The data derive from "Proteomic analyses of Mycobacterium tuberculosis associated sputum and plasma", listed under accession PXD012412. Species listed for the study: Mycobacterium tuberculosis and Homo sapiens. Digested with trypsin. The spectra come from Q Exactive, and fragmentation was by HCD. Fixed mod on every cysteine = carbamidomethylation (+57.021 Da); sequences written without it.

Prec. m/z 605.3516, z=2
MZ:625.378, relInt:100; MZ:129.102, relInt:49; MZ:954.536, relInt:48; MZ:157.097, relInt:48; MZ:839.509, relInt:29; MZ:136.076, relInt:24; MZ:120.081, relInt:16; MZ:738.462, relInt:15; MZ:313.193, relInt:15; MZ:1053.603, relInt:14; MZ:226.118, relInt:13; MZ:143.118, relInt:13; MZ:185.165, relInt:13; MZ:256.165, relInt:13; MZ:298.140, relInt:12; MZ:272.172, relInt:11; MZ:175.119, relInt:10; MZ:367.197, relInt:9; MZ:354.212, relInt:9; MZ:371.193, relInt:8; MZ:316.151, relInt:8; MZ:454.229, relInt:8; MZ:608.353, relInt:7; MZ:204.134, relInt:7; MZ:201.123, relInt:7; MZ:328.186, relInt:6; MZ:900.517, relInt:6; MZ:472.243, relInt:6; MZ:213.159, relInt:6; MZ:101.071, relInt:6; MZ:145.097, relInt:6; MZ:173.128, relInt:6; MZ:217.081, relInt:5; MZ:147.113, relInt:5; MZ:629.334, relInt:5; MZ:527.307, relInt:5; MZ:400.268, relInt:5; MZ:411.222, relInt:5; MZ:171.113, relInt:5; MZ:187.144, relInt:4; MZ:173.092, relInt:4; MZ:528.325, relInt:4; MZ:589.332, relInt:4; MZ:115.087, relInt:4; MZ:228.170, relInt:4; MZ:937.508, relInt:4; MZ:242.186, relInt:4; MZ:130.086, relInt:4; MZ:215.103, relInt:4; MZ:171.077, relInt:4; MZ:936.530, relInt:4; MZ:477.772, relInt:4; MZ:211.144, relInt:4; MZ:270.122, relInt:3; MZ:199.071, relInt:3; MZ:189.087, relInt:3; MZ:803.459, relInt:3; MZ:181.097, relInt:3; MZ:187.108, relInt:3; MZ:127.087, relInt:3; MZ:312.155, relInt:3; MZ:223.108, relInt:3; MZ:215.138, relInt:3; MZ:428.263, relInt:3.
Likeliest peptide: [Carbamyl]-LVDTLPQKPR, fair
Assigned peaks:
- imm. Q, 101.071
- a1, 129.102
- b1, 157.097
- y1, 175.119
- internal VD-CO, 187.108
- internal TL-CO, 187.144
- internal DT-CO, 189.087
- internal DT-H2O, 199.071
- internal LP, 211.144
- internal VD, 215.103
- internal TL, 215.138
- internal DT, 217.081
- internal PQ, 226.118
- a2, 228.170
- b2, 256.165
- y2, 272.172
- internal VDT-H2O, 298.140
- y5++, 313.193
- internal VDT, 316.151
- internal PQK, 354.212
- b3, 371.193
- y3, 400.268
- b4-H2O, 454.229
- b4, 472.243
- y8++, 477.772
- y9++, 527.307
- y4, 528.325
- y5-NH3, 608.353
- y5, 625.378
- y6, 738.462
- y7, 839.509
- y8-H2O, 936.530
- y8-NH3, 937.508
- y8, 954.536
- y9, 1053.603